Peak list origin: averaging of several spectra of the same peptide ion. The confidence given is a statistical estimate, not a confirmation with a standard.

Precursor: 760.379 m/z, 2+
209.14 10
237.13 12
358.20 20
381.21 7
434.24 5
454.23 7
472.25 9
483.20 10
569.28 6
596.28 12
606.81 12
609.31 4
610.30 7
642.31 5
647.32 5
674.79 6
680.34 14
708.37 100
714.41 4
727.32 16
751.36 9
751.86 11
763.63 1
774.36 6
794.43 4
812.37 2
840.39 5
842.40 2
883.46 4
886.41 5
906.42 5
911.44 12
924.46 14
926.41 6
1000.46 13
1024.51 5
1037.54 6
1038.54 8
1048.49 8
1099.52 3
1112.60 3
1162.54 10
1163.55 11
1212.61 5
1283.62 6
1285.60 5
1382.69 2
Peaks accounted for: 209.14 -> a2; 237.13 -> b2; 358.20 -> y4; 472.25 -> y5; 483.20 -> b4; 596.28 -> b5; 609.31 -> y6; 642.31 -> y12^2; 680.34 -> y7; 727.32 -> b6; 751.36 -> precursor-18^2; 751.86 -> precursor-17^2; 840.39 -> b7; 911.44 -> b8; 924.46 -> y9; 1037.54 -> y10; 1048.49 -> b9; 1162.54 -> b10; 1163.55 -> b10 isotope; 1283.62 -> y12; 1382.69 -> y13
Interpretation: HVDMIMLAHNPGGK
Estimated confidence: firm
Lower-ranked matches: none in contention
Modified residues: none; Calculated monoisotopic mass: 1518.7435 Da; Backbone bonds with an ion: 9 of 13; Protein match: Caffeic acid 3-O-methyltransferase (COMT, Q06509); Protein positions: 316-329; Order not fixed by the main ion series: D3-M4, P11-K14

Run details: The sample originates from Zea mays. Ion dissociation was performed by CID.